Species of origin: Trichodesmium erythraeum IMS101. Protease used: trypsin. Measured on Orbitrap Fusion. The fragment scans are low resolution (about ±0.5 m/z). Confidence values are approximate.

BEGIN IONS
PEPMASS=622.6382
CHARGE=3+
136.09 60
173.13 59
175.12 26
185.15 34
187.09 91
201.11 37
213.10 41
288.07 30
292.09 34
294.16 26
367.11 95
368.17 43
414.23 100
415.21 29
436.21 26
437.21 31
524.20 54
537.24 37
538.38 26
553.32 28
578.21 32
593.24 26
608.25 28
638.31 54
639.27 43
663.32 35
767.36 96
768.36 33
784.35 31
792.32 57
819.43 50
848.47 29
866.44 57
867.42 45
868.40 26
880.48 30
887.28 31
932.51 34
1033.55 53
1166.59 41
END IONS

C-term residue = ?
It is lysine (K).

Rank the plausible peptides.
TAYQEMYIVETGIYGK
Assignment confidence: very strong, 99%
Competing matches: none close

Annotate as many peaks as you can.
136.09: imm Y; 173.13: b2; 367.11: y3; 436.21: a4; 537.24: y5; 593.24: b5; 638.31: y6; 767.36: y7; 768.36: y7 M+1; 848.47: y8-H2O; 866.44: y8; 887.28: b7

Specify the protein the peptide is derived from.
Polyamine aminopropyltransferase (speE, Q117N7), residues 35 to 50.

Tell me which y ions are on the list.
y3, y5, y6, y7 and y8.